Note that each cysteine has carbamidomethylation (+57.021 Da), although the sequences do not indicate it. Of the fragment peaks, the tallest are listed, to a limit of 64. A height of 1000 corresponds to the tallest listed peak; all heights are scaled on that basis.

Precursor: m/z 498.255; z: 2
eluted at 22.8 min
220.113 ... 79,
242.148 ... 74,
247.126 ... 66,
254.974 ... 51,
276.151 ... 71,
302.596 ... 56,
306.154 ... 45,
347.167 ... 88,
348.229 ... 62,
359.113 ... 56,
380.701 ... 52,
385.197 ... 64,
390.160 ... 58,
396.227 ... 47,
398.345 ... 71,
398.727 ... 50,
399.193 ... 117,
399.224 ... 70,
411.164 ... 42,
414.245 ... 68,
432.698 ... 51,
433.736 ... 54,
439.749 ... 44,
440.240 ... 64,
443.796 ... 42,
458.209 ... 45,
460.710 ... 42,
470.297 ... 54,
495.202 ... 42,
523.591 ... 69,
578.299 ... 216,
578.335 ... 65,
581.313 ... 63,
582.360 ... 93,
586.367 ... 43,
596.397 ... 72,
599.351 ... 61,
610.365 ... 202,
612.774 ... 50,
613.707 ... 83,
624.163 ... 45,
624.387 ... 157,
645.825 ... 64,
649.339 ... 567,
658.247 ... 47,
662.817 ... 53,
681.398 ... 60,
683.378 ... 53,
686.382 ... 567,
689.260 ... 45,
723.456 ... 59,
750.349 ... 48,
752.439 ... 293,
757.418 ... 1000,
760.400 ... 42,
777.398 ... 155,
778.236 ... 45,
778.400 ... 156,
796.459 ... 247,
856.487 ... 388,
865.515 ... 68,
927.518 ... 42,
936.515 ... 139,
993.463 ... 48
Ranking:
1. FAQAGFAGAR | medium
Fragment matches: y7 649.339 | y6 578.299 | y8+i 778.400 | y8 777.398 | b3 347.167 | b8 750.349 | b5-NH3 458.209

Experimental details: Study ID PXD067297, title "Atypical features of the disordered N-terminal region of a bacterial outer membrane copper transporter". Species: Caulobacter vibrioides NA1000. The sample: strain: NA1000; medium: PYE. Enzyme: trypsin. Acquired on timsTOF Pro.